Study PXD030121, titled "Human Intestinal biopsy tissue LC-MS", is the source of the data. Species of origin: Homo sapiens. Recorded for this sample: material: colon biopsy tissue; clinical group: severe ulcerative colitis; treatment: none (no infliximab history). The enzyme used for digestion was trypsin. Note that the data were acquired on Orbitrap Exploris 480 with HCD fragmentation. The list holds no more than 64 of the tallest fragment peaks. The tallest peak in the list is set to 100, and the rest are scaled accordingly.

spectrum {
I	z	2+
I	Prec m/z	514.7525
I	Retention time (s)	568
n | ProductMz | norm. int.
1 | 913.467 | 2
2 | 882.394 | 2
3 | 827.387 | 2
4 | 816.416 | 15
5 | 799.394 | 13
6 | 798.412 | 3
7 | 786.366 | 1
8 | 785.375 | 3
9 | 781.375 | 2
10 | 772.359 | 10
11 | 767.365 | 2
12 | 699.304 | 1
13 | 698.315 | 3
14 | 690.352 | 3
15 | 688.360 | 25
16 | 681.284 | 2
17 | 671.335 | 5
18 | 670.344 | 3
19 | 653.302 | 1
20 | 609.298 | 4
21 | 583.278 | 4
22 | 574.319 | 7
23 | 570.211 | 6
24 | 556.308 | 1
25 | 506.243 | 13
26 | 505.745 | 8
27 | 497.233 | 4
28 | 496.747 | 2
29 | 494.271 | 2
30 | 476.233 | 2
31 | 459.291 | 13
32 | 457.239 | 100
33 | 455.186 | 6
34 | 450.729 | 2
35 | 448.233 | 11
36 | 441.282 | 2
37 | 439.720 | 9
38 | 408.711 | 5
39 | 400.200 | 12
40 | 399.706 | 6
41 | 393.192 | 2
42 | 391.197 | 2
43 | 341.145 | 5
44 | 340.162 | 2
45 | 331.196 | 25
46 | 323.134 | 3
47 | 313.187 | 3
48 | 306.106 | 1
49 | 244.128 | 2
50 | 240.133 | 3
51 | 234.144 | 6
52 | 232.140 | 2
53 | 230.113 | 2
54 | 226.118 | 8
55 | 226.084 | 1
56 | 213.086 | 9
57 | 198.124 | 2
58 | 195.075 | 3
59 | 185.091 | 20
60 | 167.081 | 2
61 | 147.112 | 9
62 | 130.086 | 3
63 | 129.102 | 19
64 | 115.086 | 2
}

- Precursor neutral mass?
  First m/z − 1.00728, then × 2: 1027.490 Da.

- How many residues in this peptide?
  9 residues.

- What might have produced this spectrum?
  DPQNDKPSK
Conf.: firm, 99%

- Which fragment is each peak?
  [(457.239, "y8++"), (688.360, "y6"), (331.196, "y3"), (185.091, "a2"), (129.102, "y1-H2O"), (816.416, "y7"), (506.243, "p-NH3++"), (799.394, "y7-NH3"), (459.291, "y4"), (400.200, "y7-NH3++"), (448.233, "y8-H2O++"), (147.112, "y1"), (213.086, "b2"), (226.118, "int PQ"), (505.745, "p-H2O++"), (574.319, "y5"), (399.706, "y7-H2O++"), (570.211, "b5"), (234.144, "y2"), (455.186, "b4"), (671.335, "y6-NH3"), (341.145, "b3"), (408.711, "y7++"), (583.278, "int PQNDK"), (195.075, "b2-H2O"), (670.344, "y6-H2O"), (313.187, "y3-H2O"), (323.134, "b3-H2O"), (798.412, "y7-H2O"), (130.086, "y1-NH3"), (681.284, "b6-NH3"), (198.124, "int PQ-CO"), (913.467, "y8"), (882.394, "b8"), (340.162, "int PQN"), (441.282, "y4-H2O"), (244.128, "int DK"), (556.308, "y5-H2O")]

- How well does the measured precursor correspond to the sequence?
  Against the calculated m/z of 514.7540, the error is -2.9 ppm.

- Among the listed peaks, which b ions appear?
  b2, b3, b4, b5 and b8.

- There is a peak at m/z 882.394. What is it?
  m/z 882.394, ion b8, the first 8 residues (DPQNDKPS), charge 1+.